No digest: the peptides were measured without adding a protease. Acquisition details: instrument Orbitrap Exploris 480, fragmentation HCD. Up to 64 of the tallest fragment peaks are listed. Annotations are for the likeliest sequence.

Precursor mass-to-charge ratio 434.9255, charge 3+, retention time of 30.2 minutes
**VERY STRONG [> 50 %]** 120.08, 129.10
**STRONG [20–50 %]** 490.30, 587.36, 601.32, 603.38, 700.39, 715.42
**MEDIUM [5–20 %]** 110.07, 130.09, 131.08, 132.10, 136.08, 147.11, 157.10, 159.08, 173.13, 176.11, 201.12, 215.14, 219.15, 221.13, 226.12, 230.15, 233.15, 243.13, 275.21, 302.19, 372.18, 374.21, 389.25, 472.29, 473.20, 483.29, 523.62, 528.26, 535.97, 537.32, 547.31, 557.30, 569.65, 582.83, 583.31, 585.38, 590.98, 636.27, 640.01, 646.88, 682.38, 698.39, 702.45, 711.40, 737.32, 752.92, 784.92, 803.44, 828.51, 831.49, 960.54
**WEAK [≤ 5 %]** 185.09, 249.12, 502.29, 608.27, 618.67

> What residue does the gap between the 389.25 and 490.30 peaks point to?
For a gap of 101.05, the match is threonine (T), with residue mass 101.05.

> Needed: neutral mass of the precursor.
It is 1301.755 Da, since (m/z − 1.00728) × 3 gives that value.

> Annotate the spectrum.
| m/z | ion |
|---|---|
| 147.11 | y1 +K |
| 275.21 | y2 +K |
| 389.25 | y3 +N |
| 490.30 | y4 +T |
| 603.38 | y5 +L |
| 302.19 | y5++ |
| 702.45 | y6 +V |
| 831.49 | y7 +E |
| 960.54 | y8 +E |
| 537.32 | y9++ +L |
| 230.15 | b2 +TK |
| 601.32 | b5 +LEE |
| 700.39 | b6 +V |
| 129.10 | y1-H2O |
| 130.09 | y1-NH3 |
| 472.29 | y4-H2O |
| 583.31 | b5-H2O |
| 682.38 | b6-H2O |
| 372.18 | int LEE |

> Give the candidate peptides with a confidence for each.
  TKLEEVLTNKK (prob. 99%)